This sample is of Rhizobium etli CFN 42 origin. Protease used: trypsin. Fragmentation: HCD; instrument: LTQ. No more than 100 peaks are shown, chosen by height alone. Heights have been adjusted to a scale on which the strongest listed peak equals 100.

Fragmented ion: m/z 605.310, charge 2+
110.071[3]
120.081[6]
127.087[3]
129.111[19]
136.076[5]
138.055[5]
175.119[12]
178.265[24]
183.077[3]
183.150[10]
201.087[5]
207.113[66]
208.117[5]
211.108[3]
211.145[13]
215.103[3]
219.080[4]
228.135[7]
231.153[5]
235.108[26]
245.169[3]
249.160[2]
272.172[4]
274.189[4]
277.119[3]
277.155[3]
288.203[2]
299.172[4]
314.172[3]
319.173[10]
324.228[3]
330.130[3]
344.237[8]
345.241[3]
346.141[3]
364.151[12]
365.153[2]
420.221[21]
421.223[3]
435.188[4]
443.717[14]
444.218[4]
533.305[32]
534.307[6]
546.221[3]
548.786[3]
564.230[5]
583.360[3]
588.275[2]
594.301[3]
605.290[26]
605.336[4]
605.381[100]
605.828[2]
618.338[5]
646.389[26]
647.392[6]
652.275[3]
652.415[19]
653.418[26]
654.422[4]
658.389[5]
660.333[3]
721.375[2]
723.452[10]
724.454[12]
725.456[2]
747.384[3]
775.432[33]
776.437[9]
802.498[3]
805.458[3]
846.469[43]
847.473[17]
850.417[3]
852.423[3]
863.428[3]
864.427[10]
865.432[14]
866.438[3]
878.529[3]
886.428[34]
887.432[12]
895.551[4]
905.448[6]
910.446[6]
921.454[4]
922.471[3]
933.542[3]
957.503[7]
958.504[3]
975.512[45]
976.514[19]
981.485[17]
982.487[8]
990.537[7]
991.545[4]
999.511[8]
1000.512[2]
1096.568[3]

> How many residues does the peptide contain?
Residues: 11.

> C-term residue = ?
Arginine (R)

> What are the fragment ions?
120.08 (F immonium), 175.12 (y1), 183.08 (int(EA-H2O)), 201.09 (int(EA)), 207.11 (a2), 208.12 (a2 M+1), 235.11 (b2), 277.12 (int(FE)), 314.17 (int(AEI)), 319.17 (y3), 330.13 (int(EAE)), 346.14 (b3-H2O), 364.15 (b3), 365.15 (b3 M+1), 420.22 (y4), 421.22 (y4 M+1), 435.19 (b4), 533.31 (y5), 534.31 (y5 M+1), 546.22 (b5-H2O), 564.23 (b5), 646.39 (y6), 647.39 (y6 M+1), 775.43 (y7), 776.44 (y7 M+1), 846.47 (y8), 847.47 (y8 M+1), 957.50 (y9-H2O), 958.50 (y9-H2O M+1), 975.51 (y9), 976.51 (y9 M+1)

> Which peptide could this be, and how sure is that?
{"SFEAEILTGSR": "99%"}

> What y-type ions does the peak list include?
y1, y3, y4, y5, y6, y7, y8 and y9.

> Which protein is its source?
Glycosyltransferase protein (pssS, Q2K5A9), residues 28 to 38.